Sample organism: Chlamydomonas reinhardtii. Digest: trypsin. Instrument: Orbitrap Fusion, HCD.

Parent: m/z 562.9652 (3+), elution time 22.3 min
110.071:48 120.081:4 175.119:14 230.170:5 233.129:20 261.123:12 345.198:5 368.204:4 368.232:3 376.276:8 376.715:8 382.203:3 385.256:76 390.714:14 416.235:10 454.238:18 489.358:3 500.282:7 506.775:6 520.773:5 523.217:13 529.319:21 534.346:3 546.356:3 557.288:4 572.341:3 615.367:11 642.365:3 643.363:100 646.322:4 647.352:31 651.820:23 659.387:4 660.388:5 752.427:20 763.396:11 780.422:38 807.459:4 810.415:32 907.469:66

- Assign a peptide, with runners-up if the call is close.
  (+229.16)-DALNHPYFDPIR
Confidence: very high

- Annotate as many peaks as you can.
  110.07 -> imm(H), 120.08 -> imm(F), 175.12 -> y1, 230.17 -> tag ion, 233.13 -> internal PY-CO, 261.12 -> internal PY, 345.20 -> b1, 368.23 -> y3-NH3, 382.20 -> b5-NH3²⁺, 385.26 -> y3, 390.71 -> b5²⁺, 416.24 -> b2, 454.24 -> y7²⁺, 500.28 -> y4, 520.77 -> b7²⁺, 523.22 -> internal PYFD, 529.32 -> b3, 557.29 -> parent-NH3³⁺, 615.37 -> a4, 643.36 -> b4, 647.35 -> y5, 651.82 -> b9²⁺, 752.43 -> a5, 763.40 -> b5-NH3, 780.42 -> b5, 810.42 -> y6, 907.47 -> y7